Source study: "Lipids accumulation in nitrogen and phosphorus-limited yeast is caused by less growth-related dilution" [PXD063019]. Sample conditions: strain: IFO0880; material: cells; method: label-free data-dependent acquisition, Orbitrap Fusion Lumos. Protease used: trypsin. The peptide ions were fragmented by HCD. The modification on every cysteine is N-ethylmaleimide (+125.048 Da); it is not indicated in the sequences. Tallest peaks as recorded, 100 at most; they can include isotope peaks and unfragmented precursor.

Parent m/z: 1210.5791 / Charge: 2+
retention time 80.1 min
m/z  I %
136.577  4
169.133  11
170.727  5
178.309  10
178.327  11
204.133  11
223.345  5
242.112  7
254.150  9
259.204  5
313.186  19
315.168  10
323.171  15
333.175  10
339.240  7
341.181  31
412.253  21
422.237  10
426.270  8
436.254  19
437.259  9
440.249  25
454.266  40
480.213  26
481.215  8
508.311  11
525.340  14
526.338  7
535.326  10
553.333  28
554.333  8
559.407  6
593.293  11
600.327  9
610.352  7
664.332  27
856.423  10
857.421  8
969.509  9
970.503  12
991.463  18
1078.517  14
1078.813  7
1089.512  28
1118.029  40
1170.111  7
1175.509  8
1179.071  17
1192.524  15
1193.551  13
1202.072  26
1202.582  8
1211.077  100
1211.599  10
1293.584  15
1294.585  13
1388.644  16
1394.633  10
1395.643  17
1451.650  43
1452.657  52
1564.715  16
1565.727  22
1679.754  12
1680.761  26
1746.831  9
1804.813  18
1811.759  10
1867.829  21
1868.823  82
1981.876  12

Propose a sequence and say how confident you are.
1) VSGPVIGMDLGTTNSCVALM(ox)EGK (confident, 99%)

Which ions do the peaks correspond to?
y2 at 204.133, internal-SGP at 242.112, internal-GPV at 254.150, a4 at 313.186, y3-H2O at 315.168, b4-H2O at 323.171, y3 at 333.175, b4 at 341.181, a5 at 412.253, b5-H2O at 422.237, b5 at 440.249, y4 at 480.213, y4 M+1 at 481.215, a6 at 525.340, b6-H2O at 535.326, b6 at 553.333, b6 M+1 at 554.333, y5 at 593.293, b7 at 610.352, y6 at 664.332, b9 at 856.423, b9 M+1 at 857.421, b10 at 969.509, y8 at 991.463, y10-NH3 at 1175.509, y10 at 1192.524, precursor-NH3++ at 1202.072, precursor-NH3++ M+1 at 1202.582, y11 at 1293.584, y11 M+1 at 1294.585, y12 at 1394.633, y13 at 1451.650, y13 M+1 at 1452.657, y14 at 1564.715, y14 M+1 at 1565.727, y15 at 1679.754, y17 at 1867.829

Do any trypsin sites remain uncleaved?
Count: 0.